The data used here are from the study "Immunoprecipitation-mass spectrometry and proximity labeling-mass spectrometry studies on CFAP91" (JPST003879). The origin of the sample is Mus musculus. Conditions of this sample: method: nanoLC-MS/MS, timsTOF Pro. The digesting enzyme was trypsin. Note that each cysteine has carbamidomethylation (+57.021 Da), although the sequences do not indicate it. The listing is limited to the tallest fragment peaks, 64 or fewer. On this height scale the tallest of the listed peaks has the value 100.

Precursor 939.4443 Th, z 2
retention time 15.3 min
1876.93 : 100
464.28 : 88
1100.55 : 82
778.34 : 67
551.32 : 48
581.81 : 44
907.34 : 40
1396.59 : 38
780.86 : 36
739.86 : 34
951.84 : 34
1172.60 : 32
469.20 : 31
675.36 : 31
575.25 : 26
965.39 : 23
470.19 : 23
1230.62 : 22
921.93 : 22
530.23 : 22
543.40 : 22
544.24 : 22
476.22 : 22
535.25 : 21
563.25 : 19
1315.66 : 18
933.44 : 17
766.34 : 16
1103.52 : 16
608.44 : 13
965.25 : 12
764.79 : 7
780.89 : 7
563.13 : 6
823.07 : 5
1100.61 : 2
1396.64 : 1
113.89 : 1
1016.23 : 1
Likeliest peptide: DGNIYSGAADYTVSFLGK
P(correct): 0.90
Chemical formula: C84H124N20O29
Calculated mass: 1876.8843 Da
Mass error: -5.5 ppm
Intensity explained: 37%
Protein: Adenylate kinase 9 (Ak9, G3UYQ4)
Location: 346-363
Precursor neutral mass: 1876.874 Da
Ions assigned:
464.28 → y4
551.32 → y5
563.25 → b5
739.86 → y14++
778.34 → b8
1100.55 → y10
1315.66 → y13
1396.59 → b14-H2O